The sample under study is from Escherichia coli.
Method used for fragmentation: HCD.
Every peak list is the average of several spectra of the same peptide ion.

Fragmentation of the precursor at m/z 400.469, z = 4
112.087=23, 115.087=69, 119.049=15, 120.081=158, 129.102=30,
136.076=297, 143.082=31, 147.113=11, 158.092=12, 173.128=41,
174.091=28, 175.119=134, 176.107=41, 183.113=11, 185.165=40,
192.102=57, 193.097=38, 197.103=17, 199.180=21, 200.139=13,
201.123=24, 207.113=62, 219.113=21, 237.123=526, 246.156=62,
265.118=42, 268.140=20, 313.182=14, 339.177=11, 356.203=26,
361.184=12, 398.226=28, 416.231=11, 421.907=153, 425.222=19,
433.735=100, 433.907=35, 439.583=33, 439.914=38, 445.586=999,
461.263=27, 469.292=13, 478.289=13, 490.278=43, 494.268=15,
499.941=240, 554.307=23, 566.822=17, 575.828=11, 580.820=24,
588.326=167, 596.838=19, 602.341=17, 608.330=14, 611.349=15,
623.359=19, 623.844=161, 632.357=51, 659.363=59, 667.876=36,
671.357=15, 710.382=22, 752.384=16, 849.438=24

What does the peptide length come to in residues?
The peptide is 14 residues long.

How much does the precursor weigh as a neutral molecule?
1597.847 Da, i.e. (m/z − 1.00728) × 4.

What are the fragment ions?
y1 +R at 175.119, y3 +FR at 478.289, y4++ +F at 313.182, y7++ +PGS at 433.735, y8++ +I at 490.278, y10++ +GR at 596.838, y10+++ at 398.226, y11++ +A at 632.357, y11+++ at 421.907, y12++ +A at 667.876, y12+++ at 445.586, y13+++ +Y at 499.941, b2 +TY at 265.118, y1-NH3 at 158.092, y3-NH3 at 461.263, y4-NH3 at 608.330, y6-NH3 at 752.384, y7-NH3 at 849.438, y7-NH3++ at 425.222, y10-NH3++ at 588.326, y11-NH3++ at 623.844, y12-NH3++ at 659.363, a2 at 237.123, internal AA-CO at 115.087, internal AA at 143.082, internal AAGR at 356.203, imm. R-NH3 at 112.087, imm. F at 120.081, imm. Y at 136.076

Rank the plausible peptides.
- TYAAGRIPGSFFRR (99%)

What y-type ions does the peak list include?
y1, y3, y4, y7, y8, y10, y11, y12 and y13.

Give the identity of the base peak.
m/z 445.586 corresponds to y12+++, i.e. the last 12 residues (AAGRIPGSFFRR), charge 3+.

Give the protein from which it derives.
Polyribonucleotide nucleotidyltransferase (pnp, P05055), residues 67 to 80.